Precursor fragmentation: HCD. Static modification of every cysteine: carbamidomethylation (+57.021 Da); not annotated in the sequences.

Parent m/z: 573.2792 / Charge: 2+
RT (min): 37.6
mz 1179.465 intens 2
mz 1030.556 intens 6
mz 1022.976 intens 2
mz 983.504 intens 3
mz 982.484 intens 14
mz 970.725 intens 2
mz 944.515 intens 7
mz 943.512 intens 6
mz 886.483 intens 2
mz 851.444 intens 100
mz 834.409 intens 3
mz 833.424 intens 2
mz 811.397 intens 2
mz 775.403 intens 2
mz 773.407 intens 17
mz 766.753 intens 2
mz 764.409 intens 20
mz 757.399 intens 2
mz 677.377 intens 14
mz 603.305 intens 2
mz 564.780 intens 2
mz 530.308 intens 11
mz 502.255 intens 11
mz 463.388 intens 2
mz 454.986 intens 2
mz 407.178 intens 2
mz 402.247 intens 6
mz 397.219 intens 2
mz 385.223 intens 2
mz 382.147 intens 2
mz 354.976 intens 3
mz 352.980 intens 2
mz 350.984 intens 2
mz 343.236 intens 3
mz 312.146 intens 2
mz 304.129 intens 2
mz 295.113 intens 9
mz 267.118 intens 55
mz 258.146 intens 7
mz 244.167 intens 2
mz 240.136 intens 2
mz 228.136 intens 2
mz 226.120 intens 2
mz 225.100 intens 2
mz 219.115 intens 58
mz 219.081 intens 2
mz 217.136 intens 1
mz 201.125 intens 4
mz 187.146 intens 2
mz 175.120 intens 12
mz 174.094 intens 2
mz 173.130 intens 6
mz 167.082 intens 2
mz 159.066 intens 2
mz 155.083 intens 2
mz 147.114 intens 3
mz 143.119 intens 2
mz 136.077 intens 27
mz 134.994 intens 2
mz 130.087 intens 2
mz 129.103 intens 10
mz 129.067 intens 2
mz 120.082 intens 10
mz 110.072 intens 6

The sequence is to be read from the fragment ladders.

Precursor m/z 573.2792 at 2+ works out to 1144.544 Da neutral mass.

y series, read from the C-terminus, beginning at water plus a proton (19.018):
y1 175.120: +156.102 = R
y3 402.247: +227.127 = tentatively A + R, or L/I + N, or Q + V, order unknown
y4 530.308: +128.061 = Q
y5 677.377: +147.069 = F
y6 764.409: +87.032 = S
y7 851.444: +87.035 = S
y8 982.484: +131.040 = M
Final y -> MH+: 163.07 = Y

Beginning at a proton (1.007), read the b ions from the N-terminus:
b2 295.113: +294.106 = tentatively F + M(+15.99), or M + Y, order unknown
b3 382.147: +87.034 = S

Together the steps give YMSSFQ{227.127}R, with each open stretch written as its mass.

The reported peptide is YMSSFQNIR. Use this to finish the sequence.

Gap 227.127 -> NI (227.127)
Peptide mass: 1144.534 Da (calculated).

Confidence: firm
Peak assignments: Imm-F (120.08) | Imm-Y (136.08) | y1 (175.12) | internal MS (219.08) | internal NI (228.14) | a2 (267.12) | b2 (295.11) | b3 (382.15) | y3-NH3 (385.22) | y3 (402.25) | y4 (530.31) | y5 (677.38) | y6 (764.41) | y7-H2O (833.42) | y7-NH3 (834.41) | y7 (851.44) | y8 (982.48)